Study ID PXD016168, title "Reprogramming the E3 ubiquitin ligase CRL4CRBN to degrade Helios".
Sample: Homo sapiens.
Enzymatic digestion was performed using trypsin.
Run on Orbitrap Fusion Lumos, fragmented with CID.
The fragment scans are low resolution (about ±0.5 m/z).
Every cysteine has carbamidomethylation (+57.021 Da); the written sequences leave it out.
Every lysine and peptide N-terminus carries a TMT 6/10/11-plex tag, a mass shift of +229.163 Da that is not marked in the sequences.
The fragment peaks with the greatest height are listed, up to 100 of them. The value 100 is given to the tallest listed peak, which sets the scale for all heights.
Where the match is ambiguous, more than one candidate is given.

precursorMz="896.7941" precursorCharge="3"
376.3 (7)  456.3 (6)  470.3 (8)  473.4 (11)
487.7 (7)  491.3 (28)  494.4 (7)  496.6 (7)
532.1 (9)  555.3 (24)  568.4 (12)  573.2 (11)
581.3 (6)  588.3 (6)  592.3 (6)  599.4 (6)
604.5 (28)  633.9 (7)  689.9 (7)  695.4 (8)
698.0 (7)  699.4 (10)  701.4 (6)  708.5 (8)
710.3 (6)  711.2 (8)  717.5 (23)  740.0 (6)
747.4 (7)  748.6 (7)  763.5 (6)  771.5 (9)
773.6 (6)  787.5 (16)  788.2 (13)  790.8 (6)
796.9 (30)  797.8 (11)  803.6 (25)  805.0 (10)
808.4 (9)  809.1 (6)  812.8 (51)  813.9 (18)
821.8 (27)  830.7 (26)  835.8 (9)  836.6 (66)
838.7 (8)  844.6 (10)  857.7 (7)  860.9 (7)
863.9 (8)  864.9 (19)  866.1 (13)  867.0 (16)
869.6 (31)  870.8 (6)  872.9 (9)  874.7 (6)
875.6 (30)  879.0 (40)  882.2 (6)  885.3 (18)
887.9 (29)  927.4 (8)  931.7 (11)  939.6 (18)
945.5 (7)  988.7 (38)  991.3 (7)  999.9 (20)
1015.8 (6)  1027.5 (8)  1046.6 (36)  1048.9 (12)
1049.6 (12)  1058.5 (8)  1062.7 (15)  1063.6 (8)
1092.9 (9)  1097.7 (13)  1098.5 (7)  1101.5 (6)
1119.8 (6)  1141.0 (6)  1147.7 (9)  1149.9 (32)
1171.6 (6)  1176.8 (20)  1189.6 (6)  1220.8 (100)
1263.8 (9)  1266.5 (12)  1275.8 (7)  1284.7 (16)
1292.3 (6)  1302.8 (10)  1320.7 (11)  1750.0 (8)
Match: EQTLHTPVMM[+15.9949]QTPQLTSTIMR
Estimated confidence: fairly confident, 90%
Runners-up: EQTLHTPVM[+15.9949]MQTPQLTSTIMR (doubtful, 5%)
Same sequence; the site is what is uncertain.
Elemental formula: C111[13C]4H195N30[15N]O36S3; Precursor error: -1.6 ppm; Organism: Homo sapiens; Order taken from the database: E1-Q2, P7-V8, P13-L15, T16-R21
Interpreted peaks for the leading candidate:
- b2-NH3+ or b6++, 470.3
- b8++, 568.4
- b3+, 588.3
- b9++, 633.9
- b4+, 701.4
- y6+, 708.5
- b11++, 771.5
- y7-H2O+, 803.6
- b12-H2O++, 812.8
- b5+, 838.7
- y15++, 875.6
- b6+, 939.6
- b15++, 991.3
- y9+, 1046.6
- y19++, 1101.5
- y10+, 1147.7
- y11+, 1275.8
- y15+, 1750.0